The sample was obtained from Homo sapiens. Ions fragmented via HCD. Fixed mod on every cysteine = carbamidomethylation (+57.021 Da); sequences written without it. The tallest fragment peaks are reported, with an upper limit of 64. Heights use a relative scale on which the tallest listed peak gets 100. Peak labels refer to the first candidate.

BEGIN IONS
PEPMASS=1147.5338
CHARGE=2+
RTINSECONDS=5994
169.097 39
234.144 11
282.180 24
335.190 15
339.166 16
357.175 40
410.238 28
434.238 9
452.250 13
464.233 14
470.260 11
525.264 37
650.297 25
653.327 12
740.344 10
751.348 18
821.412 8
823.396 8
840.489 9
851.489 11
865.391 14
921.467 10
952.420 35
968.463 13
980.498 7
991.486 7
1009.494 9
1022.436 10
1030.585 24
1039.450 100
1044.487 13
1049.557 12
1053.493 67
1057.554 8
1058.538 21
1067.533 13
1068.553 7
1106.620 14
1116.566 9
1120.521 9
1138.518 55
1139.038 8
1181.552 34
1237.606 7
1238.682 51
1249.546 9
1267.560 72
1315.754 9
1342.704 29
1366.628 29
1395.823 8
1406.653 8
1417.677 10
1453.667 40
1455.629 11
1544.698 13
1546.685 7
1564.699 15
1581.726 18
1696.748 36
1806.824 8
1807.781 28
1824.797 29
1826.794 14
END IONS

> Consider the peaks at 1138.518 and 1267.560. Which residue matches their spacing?
The gap comes to 129.042. The residue that fits is glutamate (E), residue mass 129.043.

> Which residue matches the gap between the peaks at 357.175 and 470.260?
It works out to 113.085, which fits leucine or isoleucine (L/I) (residue mass 113.084).

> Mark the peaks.
y2 = 234.144, y3 = 335.190, y4 = 464.233, y6 = 650.297, y7 = 751.348, y8 = 865.391, y9 = 952.420, y10 = 1039.450, y11 = 1138.518, y12 = 1267.560, y13 = 1366.628, y14 = 1453.667, y15 = 1581.726, y16 = 1696.748, y17 = 1824.797, y20 2+ = 1053.493, b4 = 357.175, b5 = 470.260, y12-H2O = 1249.546, y15-NH3 = 1564.699, y17-NH3 = 1807.781, y20-H2O 2+ = 1044.487, b4-H2O = 339.166, b5-H2O = 452.250, b8-H2O = 823.396, b10-H2O = 1009.494, b12-H2O = 1237.606, int PA = 169.097, int PAI = 282.180, int PAIQ = 410.238, int PAIQD = 525.264, int PAIQDQ = 653.327

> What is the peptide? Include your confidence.
STPAIQDQSVEVSSNTGEETSK (almost certain)

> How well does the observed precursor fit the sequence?
The m/z calculates to 1147.5351, so the error is -1.2 ppm.

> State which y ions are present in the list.
y2, y3, y4, y6, y7, y8, y9, y10, y11, y12, y13, y14, y15, y16, y17 and y20.

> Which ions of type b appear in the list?
b4 and b5.